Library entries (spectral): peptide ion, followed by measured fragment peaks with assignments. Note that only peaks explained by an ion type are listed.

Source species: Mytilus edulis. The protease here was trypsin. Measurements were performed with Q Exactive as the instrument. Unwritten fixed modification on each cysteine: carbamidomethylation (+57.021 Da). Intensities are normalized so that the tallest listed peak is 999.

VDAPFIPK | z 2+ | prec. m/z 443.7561
> x 70.065 relInt 359 annotation P immonium
> x 72.081 relInt 999 annotation V immonium
> x 84.081 relInt 198 annotation K-NH3 immonium
> x 86.097 relInt 745 annotation L/I immonium
> x 88.040 relInt 26 annotation D immonium
> x 120.081 relInt 336 annotation F immonium
> x 129.102 relInt 194 annotation y1-H2O
> x 130.086 relInt 110 annotation y1-NH3
> x 141.102 relInt 60 annotation internal-AP-CO
> x 147.113 relInt 166 annotation y1
> x 159.076 relInt 21 annotation internal-DA-CO
> x 169.097 relInt 122 annotation internal-AP
> x 187.071 relInt 19 annotation internal-DA
> x 187.107 relInt 185 annotation a2
> x 215.102 relInt 233 annotation b2
> x 217.135 relInt 135 annotation internal-PF-CO
> x 226.154 relInt 83 annotation y2-H2O
> x 227.139 relInt 17 annotation y2-NH3
> x 244.165 relInt 418 annotation y2
> x 245.128 relInt 199 annotation internal-PF
> x 284.122 relInt 48 annotation internal-DAP
> x 301.188 relInt 50 annotation y5²⁺
> x 357.248 relInt 57 annotation y3
> x 358.210 relInt 52 annotation internal-PFI
> x 429.249 relInt 26 annotation internal-APFI
> x 431.190 relInt 106 annotation internal-DAPF
> x 504.314 relInt 17 annotation y4
> x 601.369 relInt 81 annotation y5
> x 672.407 relInt 71 annotation y6
> x 787.433 relInt 27 annotation y7
Probability correct: 99%

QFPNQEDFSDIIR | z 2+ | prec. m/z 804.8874
> x 120.080 relInt 299 annotation F immonium
> x 175.119 relInt 230 annotation y1
> x 184.107 relInt 48 annotation internal-PN-CO
> x 212.102 relInt 220 annotation internal-PN
> x 243.108 relInt 34 annotation internal-NQ
> x 245.075 relInt 49 annotation internal-ED
> x 245.127 relInt 34 annotation internal-FP
> x 248.139 relInt 310 annotation a2
> x 258.122 relInt 113 annotation b2-H2O
> x 276.133 relInt 113 annotation b2
> x 288.201 relInt 133 annotation y2
> x 340.159 relInt 196 annotation internal-PNQ
> x 401.286 relInt 261 annotation y3
> x 469.205 relInt 38 annotation internal-PNQE
> x 516.312 relInt 52 annotation y4
> x 584.232 relInt 50 annotation internal-PNQED
> x 603.342 relInt 209 annotation y5
> x 658.808 relInt 92 annotation y11-NH3²⁺
> x 667.323 relInt 200 annotation y11²⁺
> x 750.413 relInt 470 annotation y6
> x 795.878 relInt 102 annotation p-H2O²⁺
> x 796.385 relInt 172 annotation p-H2O²⁺ iso1
> x 865.436 relInt 412 annotation y7
> x 994.482 relInt 424 annotation y8
> x 1105.514 relInt 50 annotation y9-NH3
> x 1122.537 relInt 318 annotation y9
> x 1219.554 relInt 53 annotation y10-NH3
> x 1236.577 relInt 329 annotation y10
> x 1316.604 relInt 81 annotation y11-NH3
> x 1333.635 relInt 999 annotation y11
Probability correct: 99%

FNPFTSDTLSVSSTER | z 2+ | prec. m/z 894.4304
> x 175.118 relInt 261 annotation y1
> x 187.144 relInt 173 annotation internal-TL-CO
> x 201.122 relInt 83 annotation internal-LS
> x 215.138 relInt 254 annotation internal-TL
> x 217.133 relInt 552 annotation internal-PF-CO
> x 245.127 relInt 162 annotation internal-PF
> x 262.118 relInt 179 annotation b2
> x 346.177 relInt 126 annotation internal-PFT
> x 579.270 relInt 444 annotation y5
> x 765.371 relInt 637 annotation y7
> x 979.502 relInt 575 annotation y9
> x 1094.530 relInt 450 annotation y10
> x 1181.567 relInt 843 annotation y11
> x 1282.615 relInt 999 annotation y12
> x 1526.714 relInt 261 annotation y14
Probability correct: 99%

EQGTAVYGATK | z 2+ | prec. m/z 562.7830
> x 84.045 relInt 709 annotation E-H2O immonium
> x 84.081 relInt 939 annotation K-NH3 immonium
> x 101.071 relInt 159 annotation Q immonium
> x 102.055 relInt 447 annotation a1
> x 129.102 relInt 972 annotation y1-H2O
> x 130.086 relInt 234 annotation y1-NH3
> x 136.076 relInt 474 annotation Y immonium
> x 147.113 relInt 357 annotation y1
> x 230.113 relInt 146 annotation a2
> x 230.149 relInt 170 annotation y2-H2O
> x 240.098 relInt 608 annotation b2-H2O
> x 241.081 relInt 111 annotation b2-NH3
> x 248.160 relInt 349 annotation y2
> x 292.129 relInt 66 annotation internal-YGA
> x 297.117 relInt 228 annotation b3-H2O
> x 319.197 relInt 168 annotation y3
> x 376.219 relInt 557 annotation y4
> x 398.166 relInt 149 annotation b4-H2O
> x 521.276 relInt 92 annotation y5-H2O
> x 539.282 relInt 999 annotation y5
> x 638.350 relInt 450 annotation y6
> x 709.387 relInt 547 annotation y7
> x 849.442 relInt 156 annotation y9-H2O
> x 867.457 relInt 611 annotation y9
Probability correct: 99%